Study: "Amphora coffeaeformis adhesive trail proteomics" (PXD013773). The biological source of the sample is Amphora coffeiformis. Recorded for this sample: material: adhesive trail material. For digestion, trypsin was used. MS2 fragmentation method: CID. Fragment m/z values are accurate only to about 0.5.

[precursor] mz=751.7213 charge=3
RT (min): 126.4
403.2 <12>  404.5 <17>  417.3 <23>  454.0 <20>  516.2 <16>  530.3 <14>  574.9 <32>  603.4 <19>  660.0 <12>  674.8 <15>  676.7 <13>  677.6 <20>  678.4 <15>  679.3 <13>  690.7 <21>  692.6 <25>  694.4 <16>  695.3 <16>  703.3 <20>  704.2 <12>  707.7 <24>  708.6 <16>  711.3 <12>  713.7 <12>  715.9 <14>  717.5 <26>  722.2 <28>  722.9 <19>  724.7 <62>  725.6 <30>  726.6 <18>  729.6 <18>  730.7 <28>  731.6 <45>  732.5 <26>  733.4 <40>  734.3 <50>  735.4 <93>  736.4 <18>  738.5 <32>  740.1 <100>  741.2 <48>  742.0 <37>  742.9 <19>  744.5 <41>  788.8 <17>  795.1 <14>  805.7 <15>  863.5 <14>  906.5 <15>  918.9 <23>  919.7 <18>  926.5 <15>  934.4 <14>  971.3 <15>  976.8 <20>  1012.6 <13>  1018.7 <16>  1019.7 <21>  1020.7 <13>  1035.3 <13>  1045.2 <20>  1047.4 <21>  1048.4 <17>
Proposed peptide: no confident match
Measured neutral mass: 2252.142 Da